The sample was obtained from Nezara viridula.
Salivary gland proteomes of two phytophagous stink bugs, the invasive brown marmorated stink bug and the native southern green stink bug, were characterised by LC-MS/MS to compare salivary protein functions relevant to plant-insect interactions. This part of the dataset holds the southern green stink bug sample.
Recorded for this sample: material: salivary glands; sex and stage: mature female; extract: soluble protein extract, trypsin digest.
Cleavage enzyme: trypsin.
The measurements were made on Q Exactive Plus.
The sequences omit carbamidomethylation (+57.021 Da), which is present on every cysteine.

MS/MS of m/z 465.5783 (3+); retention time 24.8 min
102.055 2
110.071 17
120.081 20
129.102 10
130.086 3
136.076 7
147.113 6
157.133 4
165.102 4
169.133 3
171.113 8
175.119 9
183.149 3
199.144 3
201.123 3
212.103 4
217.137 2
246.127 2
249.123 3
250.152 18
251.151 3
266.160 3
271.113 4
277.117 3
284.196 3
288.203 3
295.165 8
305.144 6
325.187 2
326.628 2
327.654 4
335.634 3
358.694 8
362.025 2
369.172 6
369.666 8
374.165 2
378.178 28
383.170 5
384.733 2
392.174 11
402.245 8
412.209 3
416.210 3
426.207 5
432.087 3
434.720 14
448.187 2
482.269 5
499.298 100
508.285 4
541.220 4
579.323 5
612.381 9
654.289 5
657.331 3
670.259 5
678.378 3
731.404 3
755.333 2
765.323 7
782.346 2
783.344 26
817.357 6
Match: HKCDELIPNLR (confidence 0.99)
Modifications: only the fixed ones
Elemental formula: C59H99N19O18S
Theoretical neutral mass: 1393.7136 Da
Error: -0.4 ppm
Matched intensity: 51%
Cleavages seen: 8 of 10
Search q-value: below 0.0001
Source protein: Signal recognition particle subunit SRP68 (NEZAVI_LOCUS1134, A0A9P0E4R7)
Position in protein: 206-216
Measured neutral mass: 1393.713 Da
Residues whose order the peaks leave open: H1-K2, C3-D4
Assigned peaks:
102.055 2 imm(E)
110.071 17 imm(H)
120.081 20 unknown
129.102 10 unknown
130.086 3 unknown
136.076 7 unknown
147.113 6 unknown
157.133 4 unknown
165.102 4 unknown
169.133 3 unknown
171.113 8 unknown
175.119 9 y(1)
183.149 3 unknown
199.144 3 unknown
201.123 3 unknown
212.103 4 int. PN
217.137 2 unknown
246.127 2 unknown
249.123 3 unknown
250.152 18 y(4)++
251.151 3 unknown
266.160 3 b(2)
271.113 4 b(4)++
277.117 3 unknown
284.196 3 unknown
288.203 3 y(2)
295.165 8 unknown
305.144 6 unknown
325.187 2 int. IPN
326.628 2 b(5)-H2O++
327.654 4 unknown
335.634 3 b(5)++
358.694 8 unknown
362.025 2 unknown
369.172 6 unknown
369.666 8 unknown
374.165 2 unknown
378.178 28 unknown
383.170 5 b(6)-H2O++
384.733 2 unknown
392.174 11 b(6)++
402.245 8 y(3)
412.209 3 unknown
416.210 3 unknown
426.207 5 unknown
432.087 3 unknown
434.720 14 unknown
448.187 2 unknown
482.269 5 y(4)-NH3
499.298 100 y(4)
508.285 4 unknown
541.220 4 b(4)
579.323 5 unknown
612.381 9 y(5)
654.289 5 unknown
657.331 3 unknown
670.259 5 b(5)
678.378 3 unknown
731.404 3 unknown
755.333 2 unknown
765.323 7 unknown
782.346 2 unknown
783.344 26 b(6)
817.357 6 unknown